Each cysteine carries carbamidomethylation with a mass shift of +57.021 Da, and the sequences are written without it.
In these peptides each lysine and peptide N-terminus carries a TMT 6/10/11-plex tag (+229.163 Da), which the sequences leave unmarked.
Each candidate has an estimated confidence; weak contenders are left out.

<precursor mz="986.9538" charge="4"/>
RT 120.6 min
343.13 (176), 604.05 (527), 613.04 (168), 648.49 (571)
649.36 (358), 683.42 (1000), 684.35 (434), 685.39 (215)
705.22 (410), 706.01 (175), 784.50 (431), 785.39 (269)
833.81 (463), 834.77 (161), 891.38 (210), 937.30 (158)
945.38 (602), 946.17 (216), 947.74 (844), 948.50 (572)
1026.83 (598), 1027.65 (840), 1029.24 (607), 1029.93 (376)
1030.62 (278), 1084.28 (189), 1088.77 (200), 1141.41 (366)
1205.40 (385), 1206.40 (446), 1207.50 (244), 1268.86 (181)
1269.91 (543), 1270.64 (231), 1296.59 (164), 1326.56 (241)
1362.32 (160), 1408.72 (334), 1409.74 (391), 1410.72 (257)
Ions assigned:
y6: 683.42
y8 or b16^2+: 947.74
b17^2+: 1029.24
y17^2+: 945.38
y18^2+: 1026.83
b20^2+: 1206.40
y6 iso1: 684.35
y7: 784.50
y21^2+: 1205.40
b19^2+: 1141.41
b12: 1408.72
y7 iso1: 785.39
y3: 343.13
b10^2+: 613.04
Putative peptide: STANDTCSSAAIQEDIYPQEIDASSNYTPQDPAR
P(correct): 60%
Observed mass: 3943.786 Da

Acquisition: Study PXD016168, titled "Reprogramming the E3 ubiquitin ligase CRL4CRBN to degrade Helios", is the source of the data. Origin (species): Homo sapiens. Sample details: run type: fraction series; strain: Jurkat; material: cells; health: T-cell acute lymphoblastic leukemia cell line; time: 4 hours; tmt channels: vehicle (DMSO) x3, ALV1 1 µM, ALV2 1 µM; fraction: 14. Peptides were generated by digestion with trypsin. MS2 spectra: CID, acquired on Orbitrap Fusion Lumos. Fragments were measured at unit resolution, so match them within 0.5 m/z.